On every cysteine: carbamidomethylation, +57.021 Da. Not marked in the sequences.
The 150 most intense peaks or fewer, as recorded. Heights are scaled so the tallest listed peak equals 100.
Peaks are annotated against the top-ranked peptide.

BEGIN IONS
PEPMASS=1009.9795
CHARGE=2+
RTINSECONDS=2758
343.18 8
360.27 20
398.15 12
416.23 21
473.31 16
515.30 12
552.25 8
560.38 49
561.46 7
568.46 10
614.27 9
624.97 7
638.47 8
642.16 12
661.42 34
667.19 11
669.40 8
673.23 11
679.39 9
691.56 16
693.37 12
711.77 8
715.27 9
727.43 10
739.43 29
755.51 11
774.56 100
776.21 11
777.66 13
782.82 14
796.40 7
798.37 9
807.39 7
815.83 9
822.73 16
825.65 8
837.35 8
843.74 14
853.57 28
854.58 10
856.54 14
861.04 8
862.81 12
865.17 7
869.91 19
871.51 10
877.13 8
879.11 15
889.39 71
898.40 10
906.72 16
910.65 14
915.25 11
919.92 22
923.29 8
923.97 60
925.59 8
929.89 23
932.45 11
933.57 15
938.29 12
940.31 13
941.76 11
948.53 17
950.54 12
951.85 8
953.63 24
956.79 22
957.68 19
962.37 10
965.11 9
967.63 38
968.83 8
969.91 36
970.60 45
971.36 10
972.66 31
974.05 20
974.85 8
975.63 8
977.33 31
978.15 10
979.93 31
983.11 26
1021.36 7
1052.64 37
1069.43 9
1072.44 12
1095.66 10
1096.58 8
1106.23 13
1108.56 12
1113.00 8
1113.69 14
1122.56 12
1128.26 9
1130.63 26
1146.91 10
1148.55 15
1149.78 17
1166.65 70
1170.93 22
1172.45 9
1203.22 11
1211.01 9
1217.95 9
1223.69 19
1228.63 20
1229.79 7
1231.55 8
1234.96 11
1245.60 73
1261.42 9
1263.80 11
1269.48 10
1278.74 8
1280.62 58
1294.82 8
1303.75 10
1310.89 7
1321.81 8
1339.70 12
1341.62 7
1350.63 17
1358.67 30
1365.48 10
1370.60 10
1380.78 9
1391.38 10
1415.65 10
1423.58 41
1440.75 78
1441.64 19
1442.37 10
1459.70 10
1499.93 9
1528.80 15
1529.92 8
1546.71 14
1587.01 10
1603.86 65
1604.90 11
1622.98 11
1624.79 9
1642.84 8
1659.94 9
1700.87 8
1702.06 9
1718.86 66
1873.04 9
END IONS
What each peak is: [(360.27, "y3"), (473.31, "y4"), (560.38, "y5"), (661.42, "y6"), (774.56, "y7"), (889.39, "y8"), (1052.64, "y9"), (1166.65, "y10"), (1280.62, "y11"), (1440.75, "y12"), (1603.86, "y13"), (1718.86, "y14"), (923.97, "y15²⁺"), (416.23, "b4"), (739.43, "b6"), (853.57, "b7"), (1130.63, "b9"), (1245.60, "b10"), (1358.67, "b11"), (1459.70, "b12"), (1546.71, "b13"), (1700.87, "y14-H2O"), (1341.62, "b11-NH3"), (1528.80, "b13-H2O"), (854.58, "b7 iso1"), (1441.64, "y12 iso1"), (1529.92, "b13-H2O iso1"), (1604.90, "y13 iso1"), (1702.06, "y14-H2O iso1")]
Best match: ATKDYCNNYDLTSLNVK
Reliability: 0.99
Alternative assignments: none in contention
PTMs: only the fixed ones
Theoretical neutral mass: 2017.9415 Da
Intensity explained: 40%
Bond coverage: 13 of 16
Measured neutral mass: 2017.944 Da

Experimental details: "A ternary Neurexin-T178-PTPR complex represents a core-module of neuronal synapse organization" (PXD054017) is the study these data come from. Species in the dataset: Mus musculus and Rattus norvegicus. Experimental condition: material: brain membrane fraction; treatment: affinity purification with anti-RTN4R; method: Orbitrap Elite, CID top10. The protein sample was treated with trypsin for digestion. Low-resolution MS/MS; allow 0.5 m/z on fragment masses.